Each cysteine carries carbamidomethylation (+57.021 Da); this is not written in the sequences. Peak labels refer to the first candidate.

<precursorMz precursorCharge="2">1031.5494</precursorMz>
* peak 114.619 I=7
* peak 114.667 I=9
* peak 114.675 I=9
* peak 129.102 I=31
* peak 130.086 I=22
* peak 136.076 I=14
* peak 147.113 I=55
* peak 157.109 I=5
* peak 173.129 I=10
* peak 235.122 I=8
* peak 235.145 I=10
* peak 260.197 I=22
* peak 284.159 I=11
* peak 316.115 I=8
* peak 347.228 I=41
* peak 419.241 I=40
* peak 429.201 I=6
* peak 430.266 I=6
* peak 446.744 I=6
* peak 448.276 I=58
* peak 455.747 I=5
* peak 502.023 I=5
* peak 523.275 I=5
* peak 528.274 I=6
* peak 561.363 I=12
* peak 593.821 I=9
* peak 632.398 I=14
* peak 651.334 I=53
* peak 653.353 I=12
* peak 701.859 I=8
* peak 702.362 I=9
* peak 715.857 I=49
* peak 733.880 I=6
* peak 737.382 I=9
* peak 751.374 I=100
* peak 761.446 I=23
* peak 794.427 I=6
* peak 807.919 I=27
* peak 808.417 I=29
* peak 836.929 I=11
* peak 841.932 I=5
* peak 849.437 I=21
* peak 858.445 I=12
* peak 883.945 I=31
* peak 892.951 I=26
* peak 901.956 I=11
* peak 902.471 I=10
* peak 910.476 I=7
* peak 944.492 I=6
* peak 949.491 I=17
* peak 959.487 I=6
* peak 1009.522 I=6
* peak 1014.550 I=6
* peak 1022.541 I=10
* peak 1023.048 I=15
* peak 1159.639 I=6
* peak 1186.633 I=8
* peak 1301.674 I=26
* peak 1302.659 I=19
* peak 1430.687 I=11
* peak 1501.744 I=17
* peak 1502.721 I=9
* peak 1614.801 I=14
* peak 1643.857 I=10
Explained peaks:
- 751.374: b(13)^2
- 448.276: y(4)
- 147.113: y(1)
- 651.334: b(11)^2
- 715.857: b(12)^2
- 347.228: y(3)
- 419.241: b(3)
- 129.102: y(1)-H2O
- 808.417: b(14)^2 13C
- 807.919: b(14)^2
- 1301.674: b(11)
- 892.951: b(16)-H2O^2
- 761.446: y(7)
- 260.197: y(2)
- 130.086: y(1)-NH3
- 849.437: b(15)-H2O^2
- 949.491: b(17)-H2O^2
- 1501.744: b(13)
- 1023.048: precursor-NH3^2
- 136.076: imm Y
- 632.398: y(6)
- 561.363: y(5)
- 858.445: b(15)^2
- 653.353: b(5)
- 1430.687: b(12)
- 901.956: b(16)^2
- 235.145: a(2)
- 1022.541: precursor-H2O^2
- 1643.857: y(15)
- 593.821: b(10)^2
- 1186.633: b(10)
- 316.115: internal DEA
- 910.476: b(8)
- 430.266: y(4)-H2O
- 528.274: b(9)-H2O^2
- 429.201: internal LDEA
Candidates, best first: {"YVRPHVGTYLDEAITSIK": "confident"}
Formula: C94H148N24O28
Monoisotopic mass: 2061.0895 Da
Intensity explained: 77%
Cleavages seen: 11 of 17
Measured neutral mass: 2061.084 Da
Stretches of unproven order: Y1-R3, P4-H5, V6-T8, Y9-L10

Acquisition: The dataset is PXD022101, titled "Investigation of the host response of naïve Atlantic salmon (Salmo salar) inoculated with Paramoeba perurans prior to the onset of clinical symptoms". Sample species: Salmo salar. Sample details: material: blood serum. Enzyme used for proteolysis: trypsin. How were the spectra acquired? On Q Exactive, using HCD.